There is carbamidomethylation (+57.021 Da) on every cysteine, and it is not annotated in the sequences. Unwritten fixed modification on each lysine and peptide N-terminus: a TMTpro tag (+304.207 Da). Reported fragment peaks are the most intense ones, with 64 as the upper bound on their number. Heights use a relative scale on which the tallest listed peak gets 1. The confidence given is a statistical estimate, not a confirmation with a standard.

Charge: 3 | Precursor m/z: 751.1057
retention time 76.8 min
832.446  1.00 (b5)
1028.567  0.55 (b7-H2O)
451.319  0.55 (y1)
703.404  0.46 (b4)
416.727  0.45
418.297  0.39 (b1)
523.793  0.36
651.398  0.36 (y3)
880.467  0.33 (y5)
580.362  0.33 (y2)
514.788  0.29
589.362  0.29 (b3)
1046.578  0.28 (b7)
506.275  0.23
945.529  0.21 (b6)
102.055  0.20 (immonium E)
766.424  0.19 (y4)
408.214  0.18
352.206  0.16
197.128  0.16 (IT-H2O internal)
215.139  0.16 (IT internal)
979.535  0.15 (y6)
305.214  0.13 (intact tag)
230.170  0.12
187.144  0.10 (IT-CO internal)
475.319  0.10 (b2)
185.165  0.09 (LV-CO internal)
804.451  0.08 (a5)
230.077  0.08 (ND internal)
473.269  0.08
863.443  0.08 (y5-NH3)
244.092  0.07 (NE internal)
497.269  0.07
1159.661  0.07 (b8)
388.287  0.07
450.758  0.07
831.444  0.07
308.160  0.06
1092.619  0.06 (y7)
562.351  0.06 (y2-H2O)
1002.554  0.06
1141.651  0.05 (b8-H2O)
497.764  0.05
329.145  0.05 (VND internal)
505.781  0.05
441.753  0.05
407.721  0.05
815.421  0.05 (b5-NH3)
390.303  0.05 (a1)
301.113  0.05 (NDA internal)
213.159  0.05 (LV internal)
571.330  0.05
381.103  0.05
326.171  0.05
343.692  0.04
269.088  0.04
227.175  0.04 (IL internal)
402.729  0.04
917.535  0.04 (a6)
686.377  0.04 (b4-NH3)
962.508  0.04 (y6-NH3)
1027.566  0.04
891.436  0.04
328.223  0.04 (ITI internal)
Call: IGNNEITILVNDAEK
Confidence: probable
Competing matches: none in contention
PTMs: only the fixed ones; Molecular formula: C86[13C]14H169N21[15N]4O32; Calculated mass: 2250.2717 Da; Precursor error: +10.5 ppm; Intensity explained: 71%; Cleavages seen: 14 of 14; Protein match: ATP synthase epsilon chain, chloroplastic (atpE, P09468); Protein positions: 69-83; Protein's organism: Arabidopsis thaliana; Neutral mass: 2250.295 Da; Residues whose order the peaks leave open: none

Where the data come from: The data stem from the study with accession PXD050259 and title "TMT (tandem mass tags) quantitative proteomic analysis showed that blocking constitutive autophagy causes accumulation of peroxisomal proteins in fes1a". organism=Arabidopsis thaliana. Sample conditions: material: seedlings; medium: MS solid medium. Protease used: trypsin. Fragment spectra were generated by HCD and measured on Q Exactive HF.